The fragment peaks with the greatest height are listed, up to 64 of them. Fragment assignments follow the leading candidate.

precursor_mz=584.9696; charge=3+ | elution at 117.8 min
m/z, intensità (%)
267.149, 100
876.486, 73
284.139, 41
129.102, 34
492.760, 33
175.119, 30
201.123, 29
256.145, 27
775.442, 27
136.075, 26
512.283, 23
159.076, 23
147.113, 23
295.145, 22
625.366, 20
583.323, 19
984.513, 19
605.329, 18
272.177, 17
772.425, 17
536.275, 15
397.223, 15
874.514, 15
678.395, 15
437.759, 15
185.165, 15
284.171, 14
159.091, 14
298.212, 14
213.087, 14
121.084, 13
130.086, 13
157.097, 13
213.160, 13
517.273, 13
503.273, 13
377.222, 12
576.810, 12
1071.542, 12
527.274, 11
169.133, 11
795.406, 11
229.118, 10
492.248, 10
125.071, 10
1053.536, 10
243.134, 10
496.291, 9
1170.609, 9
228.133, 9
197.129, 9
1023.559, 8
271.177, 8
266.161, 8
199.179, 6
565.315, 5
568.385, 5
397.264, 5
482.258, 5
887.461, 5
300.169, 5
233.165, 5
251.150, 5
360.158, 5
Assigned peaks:
129.102: y1-H2O
130.086: y1-NH3
147.113: y1
159.076: a2
159.091: immonium W
266.161: y2-H2O
284.171: y2
397.223: int. PWI
492.760: y8^2+
496.291: int. PWIV
512.283: y4
527.274: y9-H2O^2+
536.275: y9^2+
576.810: y10-H2O^2+
583.323: int. PWIVS
625.366: y5
887.461: y7
984.513: y8
1053.536: y9-H2O
1071.542: y9
1170.609: y10
Match: DAPWIVSPDFIDIHK, probability 99%
PTMs: none | Formula: C83H121N19O23 | Monoisotopic mass: 1751.8883 Da | Error: -0.7 ppm | Share of listed intensity explained: 32% | Backbone bonds with an ion: 8 of 14 | Protein match: choline-phosphate cytidylyltransferase (NEMVEDRAFT_v1g110742, A7SAC0) | Position in protein: 75-89 | Precursor neutral mass: 1751.887 Da

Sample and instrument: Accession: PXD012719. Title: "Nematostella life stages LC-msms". Organism: Nematostella vectensis. Protein cleavage by trypsin. Fragment spectra were generated by HCD and measured on Q Exactive.